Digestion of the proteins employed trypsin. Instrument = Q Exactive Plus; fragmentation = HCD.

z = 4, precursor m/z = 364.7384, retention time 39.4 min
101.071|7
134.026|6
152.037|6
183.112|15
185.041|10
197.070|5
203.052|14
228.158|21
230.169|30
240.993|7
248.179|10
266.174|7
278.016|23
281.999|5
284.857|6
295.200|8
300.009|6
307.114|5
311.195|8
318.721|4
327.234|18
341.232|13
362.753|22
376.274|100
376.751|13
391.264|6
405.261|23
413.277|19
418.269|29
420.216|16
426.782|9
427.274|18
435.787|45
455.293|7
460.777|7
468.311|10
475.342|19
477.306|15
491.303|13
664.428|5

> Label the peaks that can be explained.
101.071 = immonium Q | 230.169 = cleaved tag | 341.232 = b4²⁺ | 376.274 = y1 | 376.751 = b5²⁺ | 418.269 = b6-H2O²⁺ | 427.274 = b6²⁺ | 468.311 = b2-NH3 | 475.342 = y2 | 491.303 = b7²⁺ | 664.428 = b4-NH3

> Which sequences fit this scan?
(+229.16)-VRPVATQVK(+229.16) (0.99)

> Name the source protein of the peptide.
Treacle protein (Tcof1, O08784), residues 513 to 521.

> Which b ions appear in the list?
b4, b5, b6 and b7.